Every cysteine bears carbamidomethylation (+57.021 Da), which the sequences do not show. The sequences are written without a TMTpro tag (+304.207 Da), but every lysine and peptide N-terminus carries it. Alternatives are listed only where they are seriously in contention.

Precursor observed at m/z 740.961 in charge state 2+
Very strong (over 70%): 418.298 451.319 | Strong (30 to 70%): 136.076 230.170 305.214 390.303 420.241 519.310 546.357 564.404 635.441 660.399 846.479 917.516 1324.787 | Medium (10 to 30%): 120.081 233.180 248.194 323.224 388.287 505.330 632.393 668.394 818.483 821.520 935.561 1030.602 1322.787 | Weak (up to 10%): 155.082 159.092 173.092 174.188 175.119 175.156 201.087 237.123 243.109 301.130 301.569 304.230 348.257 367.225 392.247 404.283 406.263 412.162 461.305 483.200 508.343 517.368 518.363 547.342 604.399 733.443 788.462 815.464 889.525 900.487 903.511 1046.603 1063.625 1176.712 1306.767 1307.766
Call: LQNWALK
Probability correct: 99%
Modified residues: only the fixed ones; Monoisotopic mass: 1479.9059 Da; Bonds covered: 6 of 6; Protein: Guanidinoacetate N-methyltransferase (Gamt, P10868)
Interpreted peaks:
451.319  y1 +K
564.404  y2 +L
635.441  y3 +A
821.520  y4 +W
935.561  y5 +N
1063.625  y6 +Q
418.298  b1 +L
546.357  b2 +Q
660.399  b3 +N
846.479  b4 +W
917.516  b5 +A
1030.602  b6 +L
1046.603  y6-NH3
900.487  b5-NH3
390.303  a1
518.363  a2
818.483  a4
889.525  a5
243.109  internal QN
301.130  internal NW
159.092  Imm-W
305.214  intact tag

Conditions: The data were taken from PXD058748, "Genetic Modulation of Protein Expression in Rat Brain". Origin (species): Rattus norvegicus. Recorded for this sample: material: whole brain. The proteins were cleaved with trypsin. Fragment spectra were generated by HCD and measured on Orbitrap Fusion.